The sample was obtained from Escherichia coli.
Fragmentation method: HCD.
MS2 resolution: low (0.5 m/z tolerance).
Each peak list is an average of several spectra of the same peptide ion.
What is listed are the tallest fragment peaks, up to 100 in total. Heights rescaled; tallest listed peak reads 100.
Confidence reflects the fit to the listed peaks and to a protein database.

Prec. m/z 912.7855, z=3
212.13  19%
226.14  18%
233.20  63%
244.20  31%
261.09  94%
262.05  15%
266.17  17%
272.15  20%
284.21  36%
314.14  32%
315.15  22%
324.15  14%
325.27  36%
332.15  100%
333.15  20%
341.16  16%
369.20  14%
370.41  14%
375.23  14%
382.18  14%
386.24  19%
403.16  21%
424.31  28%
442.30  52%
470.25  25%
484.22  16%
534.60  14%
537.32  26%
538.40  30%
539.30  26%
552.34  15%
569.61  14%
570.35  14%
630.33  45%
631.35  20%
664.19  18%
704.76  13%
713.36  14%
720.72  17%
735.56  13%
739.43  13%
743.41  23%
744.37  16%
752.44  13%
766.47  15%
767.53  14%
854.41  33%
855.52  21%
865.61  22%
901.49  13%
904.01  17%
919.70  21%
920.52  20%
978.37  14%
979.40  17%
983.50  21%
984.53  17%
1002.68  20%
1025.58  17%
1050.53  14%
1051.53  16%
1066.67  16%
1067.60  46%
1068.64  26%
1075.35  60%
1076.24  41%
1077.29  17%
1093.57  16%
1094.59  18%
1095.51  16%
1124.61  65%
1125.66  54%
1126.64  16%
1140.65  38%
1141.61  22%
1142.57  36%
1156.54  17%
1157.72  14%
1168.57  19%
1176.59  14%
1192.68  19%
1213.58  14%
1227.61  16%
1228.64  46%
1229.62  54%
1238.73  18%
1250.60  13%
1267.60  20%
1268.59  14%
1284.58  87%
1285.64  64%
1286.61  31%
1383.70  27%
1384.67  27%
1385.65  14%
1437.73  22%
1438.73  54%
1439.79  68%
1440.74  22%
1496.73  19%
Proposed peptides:
1) MEAAGKPTN(deam)KPNLVC(cam)GPVQIC(cam)WHK | 95%
2) MEAAGKPTNKPN(deam)LVC(cam)GPVQIC(cam)WHK | 5%
Localization is not certain.
Calculated mass: 2735.3346 Da
Bond coverage: 15 of 23
Order taken from the database: M1-E2, G5-K6, P7-N9, P11-N12, P17-Q19, H23-K24
Labelled peaks (first sequence):
y2 284.21
y3 470.25
y4 630.33
y5 743.41
y8 1067.60
y9 1124.61
y10 1284.58
y11 1383.70
y12 1496.73
y14²⁺ 854.41
y18²⁺ 1075.35
y22²⁺ 1238.73
b2 261.09
b3 332.15
b4 403.16
b9 901.49
y2-H2O 266.17
y8-NH3 1050.53
y10-NH3 1267.60
b3-H2O 314.14
a2 233.20
a4 375.23
y4 iso1 631.35
y8 iso1 1068.64
y9 iso1 1125.66
y10-NH3 iso1 1268.59
y10 iso1 1285.64
y11 iso1 1384.67